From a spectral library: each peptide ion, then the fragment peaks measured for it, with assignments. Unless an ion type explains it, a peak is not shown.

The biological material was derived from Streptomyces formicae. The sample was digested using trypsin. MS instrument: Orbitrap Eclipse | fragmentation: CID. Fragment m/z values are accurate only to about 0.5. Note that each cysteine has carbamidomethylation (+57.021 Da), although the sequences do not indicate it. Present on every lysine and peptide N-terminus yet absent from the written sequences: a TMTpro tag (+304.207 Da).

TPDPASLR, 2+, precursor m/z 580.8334
288.2 | 2 <y_2+>
406.3 | 7 <b_1+>
543.4 | 100 <y_5+>
544.3 | 6 <y_5+ isotope>
571.9 | 7 <prec-H2O++>
618.3 | 91 <b_3+>
755.4 | 4 <y_7+>
786.4 | 1 <b_5+>
873.4 | 4 <b_6+>
986.5 | 1 <b_7+>
Match confidence: very strong, 99%

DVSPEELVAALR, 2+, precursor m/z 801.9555
420.2 | 56 <b_1+>
519.3 | 19 <b_2+>
606.5 | 47 <b_3+>
771.5 | 26 <y_7+>
792.9 | 39 <prec-H2O++>
961.5 | 31 <b_6+>
997.6 | 52 <y_9+>
1084.6 | 52 <y_10+>
1173.7 | 21 <b_8+>
1183.7 | 100 <y_11+>
1428.8 | 19 <b_11+>
Match confidence: very strong, 99%

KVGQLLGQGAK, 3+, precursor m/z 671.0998
451.3 | 50 <y_1+>
522.4 | 23 <y_2+>
567.9 | 41 <b_5++>
579.4 | 66 <y_3+>
580.4 | 31 <y_3+ isotope>
624.5 | 100 <b_6++>
653.4 | 90 <b_7++>
716.9 | 29 <b_8++>
745.4 | 22 <b_9++>
764.5 | 82 <y_5+>
765.5 | 53 <y_5+ isotope>
877.5 | 34 <y_6+>
Match confidence: very strong, 99%